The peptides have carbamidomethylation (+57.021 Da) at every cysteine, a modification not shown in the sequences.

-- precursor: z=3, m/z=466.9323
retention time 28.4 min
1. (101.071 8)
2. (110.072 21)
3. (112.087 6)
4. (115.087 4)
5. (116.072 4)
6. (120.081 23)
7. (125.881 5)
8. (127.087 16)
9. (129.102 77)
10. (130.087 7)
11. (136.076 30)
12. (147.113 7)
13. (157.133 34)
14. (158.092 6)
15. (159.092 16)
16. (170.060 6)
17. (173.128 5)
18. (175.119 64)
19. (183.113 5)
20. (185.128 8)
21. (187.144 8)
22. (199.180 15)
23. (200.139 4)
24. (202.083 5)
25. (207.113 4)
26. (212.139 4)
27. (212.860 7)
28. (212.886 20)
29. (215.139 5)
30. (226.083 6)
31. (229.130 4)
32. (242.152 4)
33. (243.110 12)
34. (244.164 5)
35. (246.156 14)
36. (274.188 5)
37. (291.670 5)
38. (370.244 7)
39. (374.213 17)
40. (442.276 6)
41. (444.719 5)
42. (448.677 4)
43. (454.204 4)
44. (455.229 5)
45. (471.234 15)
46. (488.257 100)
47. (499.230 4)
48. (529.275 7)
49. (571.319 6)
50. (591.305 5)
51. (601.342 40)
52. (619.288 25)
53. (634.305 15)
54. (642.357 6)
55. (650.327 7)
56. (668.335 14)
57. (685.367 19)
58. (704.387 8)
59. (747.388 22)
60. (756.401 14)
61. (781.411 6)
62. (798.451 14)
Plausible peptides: {"KIQNSNLLNQAR": "99%"}
Calculated mass: 1397.7739 Da | Explained intensity: 39% | Backbone bonds with an ion: 8 of 11 | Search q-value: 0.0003 | From protein: V-type proton ATPase subunit E (DPMN_054015, A0A9D4HSQ5) | Residues: 69-80
Ion assignments:
- 101.071: imm. Q
- 112.087: imm. R-17
- 158.092: y1-17
- 175.119: y1
- 229.130: y2-17
- 246.156: y2
- 370.244: b3
- 374.213: y3
- 471.234: y4-17
- 488.257: y4
- 571.319: b5
- 601.342: y5
- 668.335: b6-17
- 685.367: b6
- 798.451: b7

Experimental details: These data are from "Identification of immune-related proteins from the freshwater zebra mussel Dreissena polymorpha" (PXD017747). Sample origin: Dreissena polymorpha. The proteins were cleaved with trypsin. Acquisition instrument: Q Exactive HF.